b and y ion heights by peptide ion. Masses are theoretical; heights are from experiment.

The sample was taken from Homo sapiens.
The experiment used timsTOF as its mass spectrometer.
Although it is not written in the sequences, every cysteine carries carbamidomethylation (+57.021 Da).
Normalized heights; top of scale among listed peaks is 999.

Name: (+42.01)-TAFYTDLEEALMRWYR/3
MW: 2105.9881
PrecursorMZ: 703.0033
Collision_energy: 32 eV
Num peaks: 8
406.205 586 y5++
462.747 893 y6++
562.787 466 y8++
683.850 999 y10++
741.309 420 b6
791.888 533 y12++
924.487 519 y6
1124.567 133 y8

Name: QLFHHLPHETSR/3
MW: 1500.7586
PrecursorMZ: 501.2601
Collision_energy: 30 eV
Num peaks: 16
363.199 192 y3
363.680 631 y6++
420.222 372 y7++
488.752 284 y8++
492.241 259 y4
557.281 339 y9++
570.291 109 b9++
629.300 192 y5
630.815 150 y10++
663.336 217 b5
726.353 999 y6
776.420 422 b6
839.437 268 y7
976.496 226 y8
1010.532 205 b8
1113.555 88 y9

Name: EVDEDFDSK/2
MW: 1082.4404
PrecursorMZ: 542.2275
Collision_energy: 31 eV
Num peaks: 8
234.145 622 y2
344.145 543 b3
349.172 594 y3
496.240 601 y4
611.267 883 y5
740.310 876 y6
855.337 999 y7
954.405 348 y8

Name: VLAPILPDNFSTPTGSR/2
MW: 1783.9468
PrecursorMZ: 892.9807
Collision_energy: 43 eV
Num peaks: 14
262.151 589 y2
284.197 434 b3
381.250 363 b4
494.334 696 b5
517.273 351 y5
607.418 280 b6
618.321 523 y6
705.353 410 y7
852.421 773 y8
966.464 202 y9
1081.491 77 y10
1178.544 999 y11
1291.628 196 y12
1404.712 166 y13

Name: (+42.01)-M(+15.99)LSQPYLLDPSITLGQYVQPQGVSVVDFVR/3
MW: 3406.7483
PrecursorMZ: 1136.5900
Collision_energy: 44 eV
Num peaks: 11
536.283 529 y4
601.830 999 y11++
635.351 563 y5
665.859 580 y12++
734.420 444 y6
821.452 444 y7
889.465 452 y16++
1119.539 418 b9
1202.629 120 y22++
1202.653 316 y11
1330.711 282 y12